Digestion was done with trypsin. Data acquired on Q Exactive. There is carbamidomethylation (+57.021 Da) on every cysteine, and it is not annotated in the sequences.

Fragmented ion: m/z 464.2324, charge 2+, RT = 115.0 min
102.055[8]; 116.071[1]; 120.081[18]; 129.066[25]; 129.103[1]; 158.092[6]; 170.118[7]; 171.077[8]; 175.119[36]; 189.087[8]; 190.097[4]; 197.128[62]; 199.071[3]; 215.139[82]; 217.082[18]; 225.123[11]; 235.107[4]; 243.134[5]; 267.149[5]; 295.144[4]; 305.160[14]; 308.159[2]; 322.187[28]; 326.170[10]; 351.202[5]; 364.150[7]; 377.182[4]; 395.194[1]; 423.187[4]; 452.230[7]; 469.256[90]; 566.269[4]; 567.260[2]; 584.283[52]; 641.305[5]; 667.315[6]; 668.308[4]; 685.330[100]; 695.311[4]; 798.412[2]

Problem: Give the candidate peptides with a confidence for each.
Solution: EITDFFR
Posterior probability: 0.99

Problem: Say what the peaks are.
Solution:
685.33 y5
469.26 y3
215.14 a2
584.28 y4
175.12 y1
322.19 y2
120.08 imm(F)
217.08 internal TD
305.16 y2-NH3
225.12 b2-H2O
326.17 b3-H2O
189.09 internal TD-CO
102.06 a1
364.15 internal TDF
452.23 y3-NH3
158.09 y1-NH3
667.32 y5-H2O
267.15 internal FF-CO
243.13 b2
668.31 y5-NH3
566.27 y4-H2O
295.14 internal FF
199.07 internal TD-H2O
567.26 y4-NH3
798.41 y6

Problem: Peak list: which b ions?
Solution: b2.

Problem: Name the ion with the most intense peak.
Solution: The ion observed at m/z 685.330 is y5. It represents the last 5 residues (TDFFR), charge 1+.

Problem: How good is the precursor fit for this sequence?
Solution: That is an error of +0.5 ppm, since the calculated m/z is 464.2322.

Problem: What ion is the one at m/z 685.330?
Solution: mz=685.330; ion=y5; description=the last 5 residues (TDFFR), charge 1+